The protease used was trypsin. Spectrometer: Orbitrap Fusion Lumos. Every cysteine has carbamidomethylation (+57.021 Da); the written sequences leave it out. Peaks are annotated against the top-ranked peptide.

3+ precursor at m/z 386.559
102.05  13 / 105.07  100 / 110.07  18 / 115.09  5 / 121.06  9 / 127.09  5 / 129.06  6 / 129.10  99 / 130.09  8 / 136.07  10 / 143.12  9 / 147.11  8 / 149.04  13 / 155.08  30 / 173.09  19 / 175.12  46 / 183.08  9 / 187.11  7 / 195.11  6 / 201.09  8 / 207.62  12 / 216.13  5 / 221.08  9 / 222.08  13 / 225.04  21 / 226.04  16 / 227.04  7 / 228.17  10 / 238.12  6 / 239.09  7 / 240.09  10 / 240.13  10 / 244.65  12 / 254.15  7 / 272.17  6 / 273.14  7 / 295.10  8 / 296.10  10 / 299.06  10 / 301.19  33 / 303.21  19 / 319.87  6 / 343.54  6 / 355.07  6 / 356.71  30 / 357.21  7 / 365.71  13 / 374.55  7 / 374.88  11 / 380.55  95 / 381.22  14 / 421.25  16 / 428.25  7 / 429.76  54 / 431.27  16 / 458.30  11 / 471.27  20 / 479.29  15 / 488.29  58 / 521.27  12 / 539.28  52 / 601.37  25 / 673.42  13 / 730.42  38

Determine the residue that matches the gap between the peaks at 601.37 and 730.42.
It works out to 129.05, which fits glutamate (E) (residue mass 129.04).

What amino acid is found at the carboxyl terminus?
Arginine, i.e. R.

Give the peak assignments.
a1+ at 102.05 | a2+ at 173.09 | y1+ at 175.12 | b2-H2O+ at 183.08 | b2+ at 201.09 | y3-NH3++ at 207.62 | VK internal at 228.17 | y4++ at 244.65 | y5++ at 301.19 | y2+ at 303.21 | y8+++ at 319.87 | y9+++ at 343.54 | y6-H2O++ at 356.71 | y6++ at 365.71 | prec-H2O+++ at 380.55 | y7-NH3++ at 421.25 | b4+ at 428.25 | y7++ at 429.76 | y3+ at 431.27 | y4-NH3+ at 471.27 | y8++ at 479.29 | y4+ at 488.29 | b5-H2O+ at 539.28 | y5+ at 601.37 | y6+ at 730.42

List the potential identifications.
EAVKELGQKR, probability 99%